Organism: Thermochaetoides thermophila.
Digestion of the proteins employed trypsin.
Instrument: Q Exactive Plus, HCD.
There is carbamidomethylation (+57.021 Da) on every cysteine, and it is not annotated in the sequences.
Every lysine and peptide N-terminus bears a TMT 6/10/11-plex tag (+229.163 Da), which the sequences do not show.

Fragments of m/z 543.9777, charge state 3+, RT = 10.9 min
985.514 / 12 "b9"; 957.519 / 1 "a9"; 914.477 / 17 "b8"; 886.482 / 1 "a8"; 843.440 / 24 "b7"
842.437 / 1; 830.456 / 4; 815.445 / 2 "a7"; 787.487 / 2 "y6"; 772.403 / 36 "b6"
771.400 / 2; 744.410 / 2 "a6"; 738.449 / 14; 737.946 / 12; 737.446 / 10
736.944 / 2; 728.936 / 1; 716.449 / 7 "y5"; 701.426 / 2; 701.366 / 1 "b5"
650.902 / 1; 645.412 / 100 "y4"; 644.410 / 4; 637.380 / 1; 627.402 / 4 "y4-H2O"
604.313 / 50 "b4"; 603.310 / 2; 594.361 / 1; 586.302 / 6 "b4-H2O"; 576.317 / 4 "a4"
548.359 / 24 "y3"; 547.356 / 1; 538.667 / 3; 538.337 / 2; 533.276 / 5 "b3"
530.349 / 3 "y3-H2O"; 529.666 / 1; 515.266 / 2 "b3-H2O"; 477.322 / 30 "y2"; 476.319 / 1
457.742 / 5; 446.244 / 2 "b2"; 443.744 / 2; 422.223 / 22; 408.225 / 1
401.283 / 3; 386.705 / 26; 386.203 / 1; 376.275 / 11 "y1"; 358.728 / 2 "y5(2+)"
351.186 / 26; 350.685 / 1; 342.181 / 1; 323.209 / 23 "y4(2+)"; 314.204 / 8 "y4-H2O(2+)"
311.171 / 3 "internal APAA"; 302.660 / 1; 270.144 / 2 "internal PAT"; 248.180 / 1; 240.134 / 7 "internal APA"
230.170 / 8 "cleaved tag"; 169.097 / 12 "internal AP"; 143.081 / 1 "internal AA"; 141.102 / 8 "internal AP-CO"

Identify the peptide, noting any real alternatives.
SESAPAAAAPATK
Chance of being right: 0.99